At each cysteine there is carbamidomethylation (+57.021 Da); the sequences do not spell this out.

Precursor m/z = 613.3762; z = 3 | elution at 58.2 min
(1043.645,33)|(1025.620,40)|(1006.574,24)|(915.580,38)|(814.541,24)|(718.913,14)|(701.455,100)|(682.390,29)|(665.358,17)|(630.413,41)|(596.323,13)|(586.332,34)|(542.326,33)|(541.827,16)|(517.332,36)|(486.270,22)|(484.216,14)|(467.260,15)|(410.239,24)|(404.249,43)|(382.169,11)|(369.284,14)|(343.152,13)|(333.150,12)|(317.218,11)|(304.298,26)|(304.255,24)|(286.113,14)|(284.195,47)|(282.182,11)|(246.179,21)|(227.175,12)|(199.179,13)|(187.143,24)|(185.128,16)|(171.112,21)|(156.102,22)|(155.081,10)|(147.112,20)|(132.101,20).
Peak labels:
* 147.112 = y1
* 246.179 = y2
* 317.218 = y3
* 404.249 = y4
* 517.332 = y5
* 630.413 = y6
* 701.455 = y7
* 814.541 = y8
* 915.580 = y9
* 1043.645 = y11
* 171.112 = b2
* 284.195 = b3
* 682.390 = b8
* 1025.620 = y11-H2O
* 665.358 = b8-NH3
* 1006.574 = b12-H2O
* 185.128 = int LA
* 199.179 = int LI-CO
* 227.175 = int LI
* 286.113 = int GGGN
Putative peptide: IGLIGGGNIGATLALLSAVK [almost certain, 99%]
Mods: none; Theoretical neutral mass: 1837.1037 Da; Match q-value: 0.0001; Protein: L-lactate dehydrogenase (TGGT1_318430, S7UKG5); Species: Toxoplasma gondii; Measured neutral mass: 1837.107 Da

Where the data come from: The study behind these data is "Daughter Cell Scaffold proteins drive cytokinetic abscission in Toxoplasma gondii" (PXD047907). The analysed material came from Toxoplasma gondii GT1. Conditions of this sample: material: tachyzoites. Digestion protease: trypsin. The measurements were made on Q Exactive.